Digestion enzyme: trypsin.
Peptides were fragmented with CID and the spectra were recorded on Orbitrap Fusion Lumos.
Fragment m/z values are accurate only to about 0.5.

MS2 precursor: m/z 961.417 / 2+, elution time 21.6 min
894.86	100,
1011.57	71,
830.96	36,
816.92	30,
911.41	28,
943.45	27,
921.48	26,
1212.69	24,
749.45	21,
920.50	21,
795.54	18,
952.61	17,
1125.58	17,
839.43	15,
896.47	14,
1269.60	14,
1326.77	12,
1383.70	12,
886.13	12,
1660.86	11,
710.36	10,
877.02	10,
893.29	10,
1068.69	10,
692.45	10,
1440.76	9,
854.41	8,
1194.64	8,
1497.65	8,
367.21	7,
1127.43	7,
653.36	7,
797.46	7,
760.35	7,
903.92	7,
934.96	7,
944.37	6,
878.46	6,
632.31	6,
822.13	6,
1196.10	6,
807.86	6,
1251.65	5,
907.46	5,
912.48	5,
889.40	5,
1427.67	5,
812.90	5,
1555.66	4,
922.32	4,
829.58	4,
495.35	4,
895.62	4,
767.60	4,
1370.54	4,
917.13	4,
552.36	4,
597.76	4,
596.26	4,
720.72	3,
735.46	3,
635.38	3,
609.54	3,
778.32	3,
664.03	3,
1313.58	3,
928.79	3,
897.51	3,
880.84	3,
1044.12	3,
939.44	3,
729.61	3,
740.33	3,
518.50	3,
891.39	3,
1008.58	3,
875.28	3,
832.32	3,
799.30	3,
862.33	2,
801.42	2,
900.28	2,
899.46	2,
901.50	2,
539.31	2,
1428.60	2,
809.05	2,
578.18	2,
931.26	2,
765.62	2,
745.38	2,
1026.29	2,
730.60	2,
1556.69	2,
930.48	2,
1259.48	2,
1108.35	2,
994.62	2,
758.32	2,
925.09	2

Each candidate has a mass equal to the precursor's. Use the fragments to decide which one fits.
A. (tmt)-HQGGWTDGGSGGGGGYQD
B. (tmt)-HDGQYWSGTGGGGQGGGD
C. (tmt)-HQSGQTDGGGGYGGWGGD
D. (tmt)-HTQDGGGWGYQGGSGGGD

A
b and y ions that find a matching peak: 36 for A, 8 for B, 8 for C and 11 for D.

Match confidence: high, 99%
Identified fragments:
894.86: b17^2
1011.57: b7
830.96: b16^2
911.41: y11
1212.69: b10
749.45: b15^2
795.54: b5
952.61: p-H2O^2
1125.58: b9
896.47: b6
1269.60: b11
1326.77: b12
1383.70: b13
886.13: b17-H2O^2
1660.86: b16
710.36: y8
1068.69: b8
692.45: b13^2 or y8-H2O
1440.76: b14
854.41: y10
1194.64: b10-H2O
1497.65: b15
1127.43: y13
653.36: y7
797.46: y9
878.46: b6-H2O
1251.65: b11-H2O
912.48: y11 M+1
1427.67: y16
1555.66: y17
495.35: b2
1370.54: y15
552.36: b3
596.26: y6
609.54: b4
1313.58: y14
897.51: b6 M+1
539.31: y5
1428.60: y16 M+1
1556.69: y17 M+1
994.62: b7-NH3